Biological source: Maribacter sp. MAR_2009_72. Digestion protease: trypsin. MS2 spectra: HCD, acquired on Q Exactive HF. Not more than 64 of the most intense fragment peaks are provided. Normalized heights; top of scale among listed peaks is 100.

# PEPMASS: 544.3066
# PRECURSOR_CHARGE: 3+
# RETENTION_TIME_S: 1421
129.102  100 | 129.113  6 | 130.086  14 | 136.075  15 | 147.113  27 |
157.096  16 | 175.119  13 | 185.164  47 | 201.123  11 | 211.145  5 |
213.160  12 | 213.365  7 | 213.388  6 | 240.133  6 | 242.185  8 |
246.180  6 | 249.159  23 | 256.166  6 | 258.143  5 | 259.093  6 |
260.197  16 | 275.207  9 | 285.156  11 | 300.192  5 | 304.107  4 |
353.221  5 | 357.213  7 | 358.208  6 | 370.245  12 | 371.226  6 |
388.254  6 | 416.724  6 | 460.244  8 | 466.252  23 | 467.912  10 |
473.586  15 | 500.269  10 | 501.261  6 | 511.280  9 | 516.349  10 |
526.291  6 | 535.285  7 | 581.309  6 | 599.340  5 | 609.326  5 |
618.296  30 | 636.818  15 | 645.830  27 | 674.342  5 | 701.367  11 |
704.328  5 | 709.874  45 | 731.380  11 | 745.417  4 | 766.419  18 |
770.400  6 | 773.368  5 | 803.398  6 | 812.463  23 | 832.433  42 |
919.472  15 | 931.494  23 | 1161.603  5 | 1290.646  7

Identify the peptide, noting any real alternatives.
  VLKEQ[Deamidated]LSSNDKQLK: 99%

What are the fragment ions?
mz,ion
147.113,y1
260.197,y2
388.254,y3
516.349,y4
745.417,y6
416.724,y7 2+
919.472,y8
460.244,y8 2+
1161.603,y10
581.309,y10 2+
1290.646,y11
645.830,y11 2+
709.874,y12 2+
473.586,y12 3+
766.419,y13 2+
511.280,y13 3+
213.160,b2
599.340,b5
129.102,y1-H2O
130.086,y1-NH3
242.185,y2-H2O
370.245,y3-H2O
371.226,y3-NH3
636.818,y11-H2O 2+
701.367,y12-NH3 2+
185.164,a2
500.269,LKEQ[Deamidated] internal